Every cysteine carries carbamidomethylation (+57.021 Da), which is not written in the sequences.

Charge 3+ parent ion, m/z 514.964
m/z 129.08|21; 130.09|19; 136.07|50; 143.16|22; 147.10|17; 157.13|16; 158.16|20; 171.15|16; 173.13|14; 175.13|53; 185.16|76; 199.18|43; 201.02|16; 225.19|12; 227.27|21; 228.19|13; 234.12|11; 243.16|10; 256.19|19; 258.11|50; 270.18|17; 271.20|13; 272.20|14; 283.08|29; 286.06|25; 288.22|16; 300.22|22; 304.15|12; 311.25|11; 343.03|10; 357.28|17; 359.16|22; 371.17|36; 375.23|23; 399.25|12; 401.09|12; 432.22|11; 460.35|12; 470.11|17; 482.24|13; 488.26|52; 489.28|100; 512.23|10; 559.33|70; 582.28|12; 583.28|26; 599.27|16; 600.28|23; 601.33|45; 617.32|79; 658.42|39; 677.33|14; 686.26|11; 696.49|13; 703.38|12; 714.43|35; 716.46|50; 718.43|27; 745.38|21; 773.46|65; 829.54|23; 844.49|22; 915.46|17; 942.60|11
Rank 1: ILSDTALLVQGGSLR, 99%
Modifications: none
Share of listed intensity explained: 36%
Backbone bonds with an ion: 10 of 14
Source protein: Uncharacterized protein (AB1Y20_002529, A0AB34JAW2)
Residues: 53-67
Residues the ladder does not order: S3-A6
Fragment matches:
175.13	y1
288.22	y2
375.23	y3
432.22	y4
489.28	y5
617.32	y6
716.46	y7
829.54	y8
942.60	y9
227.27	b2
601.33	b6
714.43	b7
157.13	y1-H2O
270.18	y2-H2O
600.28	y6-NH3
512.23	b5-H2O
583.28	b6-H2O
199.18	a2

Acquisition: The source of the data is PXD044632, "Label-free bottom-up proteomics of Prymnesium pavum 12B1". Source species: Prymnesium parvum. Recorded for this sample: strain: 12B1; material: lyophilized cell pellet; extract: tryptic peptides (urea/SDS lysate). Proteolytic enzyme: trypsin. These are HCD spectra acquired on Orbitrap Fusion. Fragment tolerance: 0.5 m/z.